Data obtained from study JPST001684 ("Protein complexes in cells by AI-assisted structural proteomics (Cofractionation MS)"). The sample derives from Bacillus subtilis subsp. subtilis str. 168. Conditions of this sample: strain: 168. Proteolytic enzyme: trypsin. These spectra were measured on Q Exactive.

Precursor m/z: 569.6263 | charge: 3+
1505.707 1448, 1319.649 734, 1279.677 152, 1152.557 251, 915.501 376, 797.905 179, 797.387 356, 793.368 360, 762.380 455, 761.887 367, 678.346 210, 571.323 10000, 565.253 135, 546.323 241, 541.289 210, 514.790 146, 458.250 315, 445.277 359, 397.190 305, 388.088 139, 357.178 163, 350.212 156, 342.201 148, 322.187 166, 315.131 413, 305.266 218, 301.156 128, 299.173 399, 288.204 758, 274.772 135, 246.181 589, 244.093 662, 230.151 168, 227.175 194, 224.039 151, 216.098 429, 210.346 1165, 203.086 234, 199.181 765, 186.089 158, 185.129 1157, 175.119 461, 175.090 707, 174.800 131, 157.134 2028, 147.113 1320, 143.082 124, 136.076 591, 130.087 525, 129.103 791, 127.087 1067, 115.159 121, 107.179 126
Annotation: 129.103 is y1-18, 130.087 is y1-17, 147.113 is y1, 157.134 is a2, 185.129 is b2, 246.181 is y2, 299.173 is b3, 315.131 is int. ANE, 357.178 is int. NEI, 445.277 is y5, 541.289 is b5, 546.323 is y6, 761.887 is y15^2, 797.387 is y16^2, 1279.677 is y13, 1505.707 is y15-17
Top candidate: LANEILDAANNTGAAVK + a sodium ion in place of a proton (+21.982 Da) (site open)
Reliability: 0.90
Source protein: Small ribosomal subunit protein uS7 (rpsG, P21469)
Position in protein: 120-136
Protein's organism: Bacillus subtilis